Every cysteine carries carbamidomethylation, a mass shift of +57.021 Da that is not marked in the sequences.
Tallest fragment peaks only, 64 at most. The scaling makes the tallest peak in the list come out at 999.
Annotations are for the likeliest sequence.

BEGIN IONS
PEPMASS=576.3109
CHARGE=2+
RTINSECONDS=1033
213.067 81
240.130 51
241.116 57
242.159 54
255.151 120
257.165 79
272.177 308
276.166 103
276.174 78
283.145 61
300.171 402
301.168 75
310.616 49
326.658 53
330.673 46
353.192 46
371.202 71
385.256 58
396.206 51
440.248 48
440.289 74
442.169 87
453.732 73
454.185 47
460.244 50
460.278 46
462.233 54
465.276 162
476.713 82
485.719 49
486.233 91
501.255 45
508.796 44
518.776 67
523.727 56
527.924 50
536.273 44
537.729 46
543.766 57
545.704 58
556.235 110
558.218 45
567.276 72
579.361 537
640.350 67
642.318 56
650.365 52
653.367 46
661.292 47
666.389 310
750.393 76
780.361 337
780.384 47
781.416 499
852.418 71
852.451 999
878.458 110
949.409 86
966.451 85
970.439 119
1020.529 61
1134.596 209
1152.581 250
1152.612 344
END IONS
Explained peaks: 385.256: y3 +PLR | 579.361: y5 +PP | 666.389: y6 +S | 781.416: y7 +D | 852.451: y8 +A | 300.171: b2 +WL | 371.202: b3 +A | 486.233: b4 +D | 465.276: y4-NH3 | 353.192: b3-H2O | 272.177: a2
Proposed sequence: WLADSPPPLR (prob. 0.99)
Chemical formula: C54H82N14O14
Cleavages seen: 5 of 9
From protein: Alpha-galactosidase (Amuc_0855, B2UQF3)
Position in protein: 641-650
Organism: Akkermansia muciniphila

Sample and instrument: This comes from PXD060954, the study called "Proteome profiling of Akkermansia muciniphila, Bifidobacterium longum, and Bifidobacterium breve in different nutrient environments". organism=Akkermansia muciniphila ATCC BAA-835. The protein sample was treated with trypsin for digestion. Source instrument: timsTOF Pro.